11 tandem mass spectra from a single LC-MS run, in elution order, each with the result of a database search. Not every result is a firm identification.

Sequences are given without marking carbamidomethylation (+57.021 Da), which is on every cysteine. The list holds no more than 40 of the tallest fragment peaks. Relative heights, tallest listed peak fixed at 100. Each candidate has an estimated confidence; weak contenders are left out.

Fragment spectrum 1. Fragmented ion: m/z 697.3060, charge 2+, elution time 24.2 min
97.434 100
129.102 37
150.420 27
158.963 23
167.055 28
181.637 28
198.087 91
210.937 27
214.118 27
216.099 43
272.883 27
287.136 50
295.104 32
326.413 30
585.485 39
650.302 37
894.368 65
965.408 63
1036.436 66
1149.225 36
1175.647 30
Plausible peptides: {"GSAAAAAEDSSAEEK": 0.90}
Chemical formula: C54H88N16O27; Calculated mass: 1392.6005 Da; Mass error: -2.2 ppm; Explained intensity: 53%; Cleavages seen: 6 of 14
Fragment assignments: 129.102 y1-H2O; 198.087 b3-H2O; 214.118 internal AAA; 216.099 b3; 287.136 b4; 650.302 y6; 894.368 y8; 965.408 y9; 1036.436 y10

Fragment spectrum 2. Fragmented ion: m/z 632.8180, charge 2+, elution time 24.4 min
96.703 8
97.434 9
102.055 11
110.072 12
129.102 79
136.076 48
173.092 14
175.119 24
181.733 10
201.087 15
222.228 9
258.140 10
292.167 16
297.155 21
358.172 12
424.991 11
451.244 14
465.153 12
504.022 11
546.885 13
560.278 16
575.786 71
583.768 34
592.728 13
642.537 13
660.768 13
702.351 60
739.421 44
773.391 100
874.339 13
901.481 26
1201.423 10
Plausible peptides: {"EAYKAAAGQAER": 0.98}
Chemical formula: C53H85N17O19; Calculated mass: 1263.6208 Da; Mass error: +0.5 ppm; Explained intensity: 46%; Cleavages seen: 6 of 11
Fragment assignments: 102.055 a1; 136.076 imm Y; 173.092 a2; 175.119 y1; 201.087 b2; 292.167 internal YK; 358.172 y3-NH3; 451.244 y9^2; 560.278 y5; 702.351 y7; 773.391 y8; 901.481 y9

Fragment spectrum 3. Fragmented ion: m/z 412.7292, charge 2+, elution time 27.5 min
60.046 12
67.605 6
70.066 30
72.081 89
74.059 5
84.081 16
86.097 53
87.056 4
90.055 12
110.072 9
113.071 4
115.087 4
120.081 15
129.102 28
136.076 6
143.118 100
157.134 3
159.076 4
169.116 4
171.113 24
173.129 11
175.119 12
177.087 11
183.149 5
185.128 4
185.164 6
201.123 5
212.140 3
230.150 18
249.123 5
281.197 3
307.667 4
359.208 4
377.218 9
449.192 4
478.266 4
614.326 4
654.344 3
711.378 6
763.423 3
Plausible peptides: {"AVTKFTSA": 0.50, "anything else": 0.50}
Fragment assignments: 72.081 imm V; 74.059 imm T; 84.081 imm K-NH3; 90.055 y1; 120.081 imm F; 143.118 a2; 159.076 y2-H2O; 171.113 b2; 173.129 internal VT-CO; 177.087 y2; 201.123 internal VT; 212.140 internal TK-H2O; 230.150 internal TK; 249.123 internal FT; 359.208 internal TKF-H2O; 377.218 internal TKF; 478.266 internal TKFT; 654.344 y6

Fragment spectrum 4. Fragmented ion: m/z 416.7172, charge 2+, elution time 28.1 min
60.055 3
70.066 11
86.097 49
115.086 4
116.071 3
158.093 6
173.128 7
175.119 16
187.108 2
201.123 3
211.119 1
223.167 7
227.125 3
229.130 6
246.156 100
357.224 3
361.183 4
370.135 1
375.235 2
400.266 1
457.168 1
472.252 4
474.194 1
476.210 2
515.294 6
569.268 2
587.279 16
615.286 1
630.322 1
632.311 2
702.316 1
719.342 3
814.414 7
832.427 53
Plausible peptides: {"ISRDEGR": 0.40, "IRSDEGR": 0.15, "anything else": 0.45}
Two adjacent residues could be the other way round.
Fragment assignments for the first candidate: 86.097 imm L/I; 158.093 y1-NH3; 173.128 a2; 175.119 y1; 201.123 b2; 357.224 b3; 361.183 y3; 472.252 b4; 476.210 y4; 615.286 y5-NH3; 632.311 y5; 702.316 y6-NH3; 719.342 y6; 832.427 precursor

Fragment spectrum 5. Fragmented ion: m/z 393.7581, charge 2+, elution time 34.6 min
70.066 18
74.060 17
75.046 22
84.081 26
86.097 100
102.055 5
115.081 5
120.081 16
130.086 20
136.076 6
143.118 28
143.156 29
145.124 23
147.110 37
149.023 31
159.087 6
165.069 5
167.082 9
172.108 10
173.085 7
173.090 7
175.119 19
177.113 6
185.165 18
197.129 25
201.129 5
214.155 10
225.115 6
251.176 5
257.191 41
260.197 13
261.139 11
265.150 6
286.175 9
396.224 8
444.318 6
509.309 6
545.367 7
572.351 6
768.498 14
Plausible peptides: {"QITALLK": 0.70, "anything else": 0.30}
Fragment assignments: 74.060 imm T; 84.081 imm K-NH3; 86.097 imm L/I; 130.086 y1-NH3; 147.110 y1; 214.155 a2; 260.197 y2; 286.175 internal ITA; 396.224 b4-H2O; 444.318 y4; 509.309 b5-H2O; 545.367 y5

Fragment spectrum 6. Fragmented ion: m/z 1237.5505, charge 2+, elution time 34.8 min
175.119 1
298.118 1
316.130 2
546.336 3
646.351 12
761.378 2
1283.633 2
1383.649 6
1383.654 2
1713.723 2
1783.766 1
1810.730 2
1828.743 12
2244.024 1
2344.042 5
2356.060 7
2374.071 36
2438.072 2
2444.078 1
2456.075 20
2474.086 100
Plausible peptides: not identified

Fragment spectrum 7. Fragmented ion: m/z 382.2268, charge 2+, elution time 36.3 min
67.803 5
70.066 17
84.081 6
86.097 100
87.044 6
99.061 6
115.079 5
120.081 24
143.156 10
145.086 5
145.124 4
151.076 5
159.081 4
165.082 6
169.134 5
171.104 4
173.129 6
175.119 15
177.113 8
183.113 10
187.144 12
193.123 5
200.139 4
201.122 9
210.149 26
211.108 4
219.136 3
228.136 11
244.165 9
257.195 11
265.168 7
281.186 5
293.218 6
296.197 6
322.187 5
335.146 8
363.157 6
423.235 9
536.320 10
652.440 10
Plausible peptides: no confident match

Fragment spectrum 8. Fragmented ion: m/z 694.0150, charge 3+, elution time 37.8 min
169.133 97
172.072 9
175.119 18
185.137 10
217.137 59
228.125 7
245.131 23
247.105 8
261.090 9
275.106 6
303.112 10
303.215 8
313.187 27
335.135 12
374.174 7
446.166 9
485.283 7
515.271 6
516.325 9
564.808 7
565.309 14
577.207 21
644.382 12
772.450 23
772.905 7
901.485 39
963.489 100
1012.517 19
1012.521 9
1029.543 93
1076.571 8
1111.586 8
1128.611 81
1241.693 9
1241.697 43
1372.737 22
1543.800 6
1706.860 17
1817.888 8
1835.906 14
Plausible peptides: {"LMEYGNMLVQEQQNVKR": 0.99}
Chemical formula: C88H146N26O28S2; Calculated mass: 2079.0241 Da; Mass error: -0.5 ppm; Explained intensity: 60%; Cleavages seen: 12 of 16
Fragment assignments: 172.072 internal GN; 175.119 y1; 217.137 a2; 245.131 b2; 261.090 internal ME; 303.112 internal GNM; 303.215 y2; 335.135 internal YGN; 374.174 b3; 515.271 y8^2; 516.325 y4; 564.808 y9^2; 644.382 y5; 901.485 y7; 1012.517 y8-NH3; 1029.543 y8; 1111.586 y9-NH3; 1128.611 y9; 1241.697 y10; 1372.737 y11; 1543.800 y13; 1706.860 y14; 1817.888 y15-H2O; 1835.906 y15
Probably co-isolated: IAQIPVSDGYLGR/2 at m/z 694.88, with 313.187 b3; 565.309 y5; 963.489 y9; 1076.571 y10

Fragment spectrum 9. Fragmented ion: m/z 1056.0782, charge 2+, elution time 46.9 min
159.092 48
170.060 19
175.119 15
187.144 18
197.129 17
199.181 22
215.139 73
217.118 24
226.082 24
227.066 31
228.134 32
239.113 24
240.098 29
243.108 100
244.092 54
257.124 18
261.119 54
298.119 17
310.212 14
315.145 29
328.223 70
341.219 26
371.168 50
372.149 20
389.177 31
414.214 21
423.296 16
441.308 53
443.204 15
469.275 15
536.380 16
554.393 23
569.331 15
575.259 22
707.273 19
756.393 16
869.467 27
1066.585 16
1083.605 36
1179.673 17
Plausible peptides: none found

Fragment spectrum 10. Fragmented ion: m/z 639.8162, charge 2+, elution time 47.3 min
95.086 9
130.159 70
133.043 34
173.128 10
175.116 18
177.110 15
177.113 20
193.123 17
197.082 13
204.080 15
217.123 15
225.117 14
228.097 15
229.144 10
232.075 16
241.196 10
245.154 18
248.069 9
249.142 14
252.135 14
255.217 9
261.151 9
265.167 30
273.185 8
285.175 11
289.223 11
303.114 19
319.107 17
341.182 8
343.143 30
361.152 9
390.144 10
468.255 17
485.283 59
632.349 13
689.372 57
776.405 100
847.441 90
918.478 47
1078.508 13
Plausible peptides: none found

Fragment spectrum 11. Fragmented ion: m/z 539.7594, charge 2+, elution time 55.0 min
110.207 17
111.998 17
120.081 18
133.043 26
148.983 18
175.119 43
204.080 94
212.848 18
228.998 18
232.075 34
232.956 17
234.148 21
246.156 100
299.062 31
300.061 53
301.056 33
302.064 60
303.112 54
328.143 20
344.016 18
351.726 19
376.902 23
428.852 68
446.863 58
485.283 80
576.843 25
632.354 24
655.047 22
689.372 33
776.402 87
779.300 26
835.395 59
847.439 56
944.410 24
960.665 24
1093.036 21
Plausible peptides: no confident match

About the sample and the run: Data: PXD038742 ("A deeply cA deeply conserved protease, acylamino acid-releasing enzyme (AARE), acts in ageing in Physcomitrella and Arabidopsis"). Enzyme used for proteolysis: trypsin. Measured on Q Exactive.